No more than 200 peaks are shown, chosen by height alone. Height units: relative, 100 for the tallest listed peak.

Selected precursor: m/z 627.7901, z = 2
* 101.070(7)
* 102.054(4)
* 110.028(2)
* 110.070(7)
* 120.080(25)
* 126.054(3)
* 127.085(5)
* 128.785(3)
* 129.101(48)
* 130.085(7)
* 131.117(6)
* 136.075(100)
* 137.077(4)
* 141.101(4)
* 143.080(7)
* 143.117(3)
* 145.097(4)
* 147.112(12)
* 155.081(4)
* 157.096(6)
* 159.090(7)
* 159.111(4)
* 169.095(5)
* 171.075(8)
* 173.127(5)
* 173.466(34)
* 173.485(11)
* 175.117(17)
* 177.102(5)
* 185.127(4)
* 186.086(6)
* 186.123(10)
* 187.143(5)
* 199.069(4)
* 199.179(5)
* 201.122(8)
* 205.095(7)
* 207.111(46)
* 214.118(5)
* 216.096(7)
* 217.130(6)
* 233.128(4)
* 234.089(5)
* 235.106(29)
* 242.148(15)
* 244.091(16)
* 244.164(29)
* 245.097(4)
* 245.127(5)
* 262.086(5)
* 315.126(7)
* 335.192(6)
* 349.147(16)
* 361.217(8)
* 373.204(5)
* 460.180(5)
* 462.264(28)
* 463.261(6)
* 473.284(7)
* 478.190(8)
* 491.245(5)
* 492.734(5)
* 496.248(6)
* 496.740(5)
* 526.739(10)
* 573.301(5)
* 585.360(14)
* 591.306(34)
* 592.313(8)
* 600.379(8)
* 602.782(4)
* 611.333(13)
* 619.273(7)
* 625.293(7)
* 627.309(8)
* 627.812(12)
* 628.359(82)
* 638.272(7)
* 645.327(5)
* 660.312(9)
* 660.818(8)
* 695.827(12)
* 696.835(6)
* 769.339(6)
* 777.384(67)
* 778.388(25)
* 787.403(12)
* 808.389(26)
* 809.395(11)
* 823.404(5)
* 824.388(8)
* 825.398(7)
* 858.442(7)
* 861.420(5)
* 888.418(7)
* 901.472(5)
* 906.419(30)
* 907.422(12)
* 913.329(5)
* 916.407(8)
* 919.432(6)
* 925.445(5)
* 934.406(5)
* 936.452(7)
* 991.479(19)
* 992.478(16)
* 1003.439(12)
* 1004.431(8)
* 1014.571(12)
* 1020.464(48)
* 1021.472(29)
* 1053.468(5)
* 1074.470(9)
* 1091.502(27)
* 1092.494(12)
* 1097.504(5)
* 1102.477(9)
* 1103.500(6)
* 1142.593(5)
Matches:
* YANEWETSVR - 99%
Mods: none | Formula: C55H79N15O19 | Matched intensity: 44% | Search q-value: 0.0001 | Protein match: isoleucine--tRNA ligase (ROHU_016585, A0A498NJ41) | Observed mass: 1253.566 Da | Order not shown by the fragments: S8-V9
Assignments:
immonium E	102.054
immonium Y	136.075
immonium Y+i	137.077
immonium W	159.090
y1	175.117
AN internal	186.086
a2	207.111
NE-CO internal	216.096
b2	235.106
NE internal	244.091
NE internal+i	245.097
ANE internal	315.126
b3	349.147
y3	361.217
b4-H2O	460.180
y4	462.264
b4	478.190
y5-H2O	573.301
y5	591.306
y5+i	592.313
parent-NH3^2	619.273
y6	777.384
y6+i	778.388
y7-H2O	888.418
y7	906.419
y7+i	907.422
y8-NH3	1003.439
y8	1020.464
y8+i	1021.472
y9-NH3	1074.470
y9	1091.502

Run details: Organism of origin: Labeo rohita. The sample: material: intestine tissue; treatment: vehicle (PBS injection); time: 48 hours post infection. Proteolytic enzyme: trypsin. Measured on Orbitrap Fusion (HCD).